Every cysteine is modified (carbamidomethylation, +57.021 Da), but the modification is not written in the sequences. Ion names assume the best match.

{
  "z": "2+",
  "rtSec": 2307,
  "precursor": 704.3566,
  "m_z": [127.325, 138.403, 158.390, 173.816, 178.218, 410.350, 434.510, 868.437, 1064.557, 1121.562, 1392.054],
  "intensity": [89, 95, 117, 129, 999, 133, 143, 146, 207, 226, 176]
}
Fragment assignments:
| m/z | ion |
|---|---|
| 868.437 | y6 |
| 1064.557 | y8 |
| 1121.562 | y9 |
Assignment: ASQGPVYK[GG]GVCK
Reliability: 80%
Also possible: ASQGPVYKGVCK[GG] (prob. 10%)
Localization is not certain.
Neutral mass: 1406.699 Da

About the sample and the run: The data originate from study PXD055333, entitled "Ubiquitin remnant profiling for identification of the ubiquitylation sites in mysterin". The sample was sourced from Homo sapiens. Experimental condition: strain: HEK293T; material: cells; genotype: mysterin RZ finger mutant (H4509A) overexpression; extract: K-ε-GG ubiquitin remnant peptide enrichment. The protein sample was treated with trypsin for digestion. Run on Orbitrap Fusion Lumos, fragmented with HCD.